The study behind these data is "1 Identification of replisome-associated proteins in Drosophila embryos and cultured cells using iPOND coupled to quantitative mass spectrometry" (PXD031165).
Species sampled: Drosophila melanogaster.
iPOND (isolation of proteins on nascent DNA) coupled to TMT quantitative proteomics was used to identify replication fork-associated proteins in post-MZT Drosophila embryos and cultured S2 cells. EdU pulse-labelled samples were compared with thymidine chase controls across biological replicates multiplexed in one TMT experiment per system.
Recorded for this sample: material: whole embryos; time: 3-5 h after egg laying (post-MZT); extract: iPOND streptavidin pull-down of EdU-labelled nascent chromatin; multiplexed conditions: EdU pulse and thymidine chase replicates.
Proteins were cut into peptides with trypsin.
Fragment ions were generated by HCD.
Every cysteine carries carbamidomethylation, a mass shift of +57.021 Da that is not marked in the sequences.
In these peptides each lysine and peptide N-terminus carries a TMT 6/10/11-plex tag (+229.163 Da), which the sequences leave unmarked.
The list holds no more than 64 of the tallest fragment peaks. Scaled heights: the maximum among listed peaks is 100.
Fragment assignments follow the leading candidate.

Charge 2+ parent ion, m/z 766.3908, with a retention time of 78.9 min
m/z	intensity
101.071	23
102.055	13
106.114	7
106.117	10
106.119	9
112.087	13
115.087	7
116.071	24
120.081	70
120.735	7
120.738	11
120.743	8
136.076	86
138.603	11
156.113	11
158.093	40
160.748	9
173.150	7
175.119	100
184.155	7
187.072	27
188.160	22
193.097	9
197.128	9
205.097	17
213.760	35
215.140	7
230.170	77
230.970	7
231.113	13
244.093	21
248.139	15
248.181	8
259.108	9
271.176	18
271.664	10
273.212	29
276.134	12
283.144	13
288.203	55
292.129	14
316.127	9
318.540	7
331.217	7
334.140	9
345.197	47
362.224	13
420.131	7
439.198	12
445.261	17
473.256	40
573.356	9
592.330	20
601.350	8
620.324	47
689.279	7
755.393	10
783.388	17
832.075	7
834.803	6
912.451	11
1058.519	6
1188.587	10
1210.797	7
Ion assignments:
mz,ion
175.119,y1 +R
288.203,y2 +I
912.451,y7
345.197,b1 +D
473.256,b2 +Q
620.324,b3 +F
783.388,b4 +Y
1058.519,b6 +QF
158.093,y1-17
271.176,y2-17
445.261,a2
592.330,a3
755.393,a4
187.072,internal GE
205.097,internal FG
248.139,internal QF-28
276.134,internal QF
292.129,internal YQ
316.127,internal FGE-18
334.140,internal FGE
439.198,internal QFY
101.071,imm(Q)
102.055,imm(E)
112.087,imm(R-17)
120.081,imm(F)
136.076,imm(Y)
230.170,whole tag
Proposed sequence: DQFYQFGEIR (99%)
PTMs: only the fixed ones
Elemental formula: C68[13C]4H103N16[15N]O20
Calculated monoisotopic mass: 1530.7670 Da
Precursor mass error: +0.0 ppm
Intensity explained: 67%
Protein: Pre-mRNA-splicing factor RBM22 (Dmel\CG14641, Q95RB1)
Location: 250-259
Taxon: Drosophila melanogaster
Residues whose order the peaks leave open: Q5-F6, G7-E8